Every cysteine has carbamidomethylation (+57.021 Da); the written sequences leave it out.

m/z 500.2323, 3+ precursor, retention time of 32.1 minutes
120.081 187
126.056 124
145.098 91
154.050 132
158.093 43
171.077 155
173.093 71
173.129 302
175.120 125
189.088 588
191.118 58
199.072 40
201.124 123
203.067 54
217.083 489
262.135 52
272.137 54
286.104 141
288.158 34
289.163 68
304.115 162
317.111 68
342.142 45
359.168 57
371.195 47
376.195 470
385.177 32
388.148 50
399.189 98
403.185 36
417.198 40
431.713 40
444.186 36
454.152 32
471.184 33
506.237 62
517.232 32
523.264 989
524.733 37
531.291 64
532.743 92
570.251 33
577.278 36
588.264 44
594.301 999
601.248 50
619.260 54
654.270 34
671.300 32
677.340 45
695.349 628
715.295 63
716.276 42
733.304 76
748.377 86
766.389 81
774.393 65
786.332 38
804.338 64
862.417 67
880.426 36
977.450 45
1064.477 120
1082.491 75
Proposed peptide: SESLSDNATAFSNR
Certainty: 99%
Not ruled out: -
Calculated monoisotopic mass: 1497.6696 Da
Explained intensity: 87%
Species: Homo sapiens
Precursor neutral mass: 1497.675 Da
Stretches of unproven order: S1-E2, S5-D6
Fragment ions: 594.30: y5 | 523.26: y4 | 695.35: y6 | 189.09: a2 | 217.08: b2 | 376.20: y3 | 173.13: internal SL-CO | 120.08: F immonium | 304.12: b3 | 286.10: b3-H2O | 175.12: y1 | 201.12: internal SL | 1064.48: y10-H2O | 399.19: b4-H2O | 532.74: y10-H2O^2+ | 145.10: internal AT-CO | 748.38: y7-H2O | 766.39: y7 | 733.30: b7 | 1082.49: y10 | 173.09: internal AT | 289.16: y2 | 317.11: internal SDN | 862.42: y8-H2O | 804.34: b8 | 715.30: b7-H2O | 506.24: y4-NH3 | 359.17: y3-NH3 | 619.26: b6 | 272.14: y2-NH3 | 203.07: internal SD | 262.14: y4^2+ | 388.15: internal SDNA | 601.25: b6-H2O | 977.45: y9-H2O | 677.34: y6-H2O | 158.09: y1-NH3 | 716.28: b7-NH3 | 431.71: y8-H2O^2+ | 417.20: b4 | 199.07: b2-H2O | 786.33: b8-H2O | 577.28: y5-NH3 | 880.43: y8 | 403.19: internal SLSD | 288.16: internal SLS

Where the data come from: Sample: Homo sapiens. Proteins were subjected to digestion with trypsin. The data were collected using HCD fragmentation.